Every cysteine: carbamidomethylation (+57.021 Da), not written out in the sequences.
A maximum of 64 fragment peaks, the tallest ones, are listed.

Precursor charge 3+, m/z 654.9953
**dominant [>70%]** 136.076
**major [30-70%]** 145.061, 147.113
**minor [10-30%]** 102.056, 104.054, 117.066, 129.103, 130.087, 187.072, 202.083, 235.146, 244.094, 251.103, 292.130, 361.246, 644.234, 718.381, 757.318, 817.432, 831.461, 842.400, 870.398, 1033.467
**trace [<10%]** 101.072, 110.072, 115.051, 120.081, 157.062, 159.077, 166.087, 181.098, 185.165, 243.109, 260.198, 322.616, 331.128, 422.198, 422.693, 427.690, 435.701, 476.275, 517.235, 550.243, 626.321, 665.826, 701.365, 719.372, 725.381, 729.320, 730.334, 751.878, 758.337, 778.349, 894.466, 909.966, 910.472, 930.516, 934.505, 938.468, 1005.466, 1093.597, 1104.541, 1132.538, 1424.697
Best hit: SGGEYQLIYVLNQDTIK with a sodium ion in place of a proton (+21.982 Da) (unlocalised) - fairly high, 90%
Species: Salmo salar | Precursor neutral mass: 1961.964 Da
Annotation: immonium Q = 101.072, GG internal = 115.051, a2 = 117.066, y1-18 = 129.103, y1-17 = 130.087, immonium Y = 136.076, b2 = 145.061, y1 = 147.113, b3 = 202.083, NQ internal = 243.109, QD internal = 244.094, y2 = 260.198, YQ internal = 292.130, y3 = 361.246, y4 = 476.275, b6 = 644.234, y6 = 718.381, a7 = 729.320, b7 = 757.318, y7 = 831.461, b8 = 870.398, y15(2+) = 909.966, y15(2+) M+1 = 910.472, y8 = 930.516, y16(2+) = 938.468, a9 = 1005.466, b9 = 1033.467, y9 = 1093.597, a10 = 1104.541, b10 = 1132.538

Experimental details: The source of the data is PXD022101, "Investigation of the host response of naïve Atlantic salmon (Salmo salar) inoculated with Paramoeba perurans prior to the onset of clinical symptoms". Sample source (organism): Salmo salar. Conditions of this sample: material: blood serum. Digestion: trypsin. Fragmentation was carried out by HCD, with Q Exactive as the instrument.